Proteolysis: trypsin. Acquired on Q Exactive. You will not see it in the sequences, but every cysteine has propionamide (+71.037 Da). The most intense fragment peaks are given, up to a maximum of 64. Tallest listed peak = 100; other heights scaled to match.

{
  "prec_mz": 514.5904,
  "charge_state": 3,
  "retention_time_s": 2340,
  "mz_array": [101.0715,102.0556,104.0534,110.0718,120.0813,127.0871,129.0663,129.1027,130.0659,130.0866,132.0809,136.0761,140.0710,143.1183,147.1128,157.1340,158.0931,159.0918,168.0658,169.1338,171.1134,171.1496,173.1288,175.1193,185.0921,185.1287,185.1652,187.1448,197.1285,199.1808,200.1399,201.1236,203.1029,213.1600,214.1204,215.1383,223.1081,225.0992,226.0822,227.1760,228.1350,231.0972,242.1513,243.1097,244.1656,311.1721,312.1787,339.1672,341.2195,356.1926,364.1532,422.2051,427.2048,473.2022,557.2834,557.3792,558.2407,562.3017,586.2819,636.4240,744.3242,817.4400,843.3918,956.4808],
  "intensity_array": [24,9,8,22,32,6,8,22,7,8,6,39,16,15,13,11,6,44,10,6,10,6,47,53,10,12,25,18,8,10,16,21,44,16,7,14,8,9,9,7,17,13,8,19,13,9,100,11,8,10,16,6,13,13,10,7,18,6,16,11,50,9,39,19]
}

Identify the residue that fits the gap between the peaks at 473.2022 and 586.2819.
A residue mass of 113.0841, that of leucine or isoleucine (L/I), matches the observed gap of 113.0797.

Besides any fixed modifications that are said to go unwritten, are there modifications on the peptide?
No reportable modification.

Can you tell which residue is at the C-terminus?
R (arginine).

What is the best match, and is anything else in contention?
TEQNIIVWMDHR
Certainty: high, 99%

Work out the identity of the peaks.
101.0715 -> imm(Q) | 102.0556 -> imm(E) | 104.0534 -> imm(M) | 110.0718 -> imm(H) | 158.0931 -> y(1)-NH3 | 159.0918 -> imm(W) | 175.1193 -> y(1) | 185.1652 -> internal IV-CO | 199.1808 -> internal II-CO | 200.1399 -> internal NI-CO | 203.1029 -> a(2) | 213.1600 -> internal IV | 227.1760 -> internal II | 228.1350 -> internal NI | 231.0972 -> b(2) | 243.1097 -> internal QN | 312.1787 -> y(2) | 341.2195 -> internal NII | 356.1926 -> internal QNI | 364.1532 -> y(5)-NH3++ | 422.2051 -> y(6)++ | 427.2048 -> y(3) | 473.2022 -> b(4) | 558.2407 -> y(4) | 586.2819 -> b(5) | 744.3242 -> y(5) | 843.3918 -> y(6) | 956.4808 -> y(7)

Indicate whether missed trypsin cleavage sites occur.
It has none.

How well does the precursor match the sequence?
A theoretical m/z of 514.5892 puts the error at +2.4 ppm.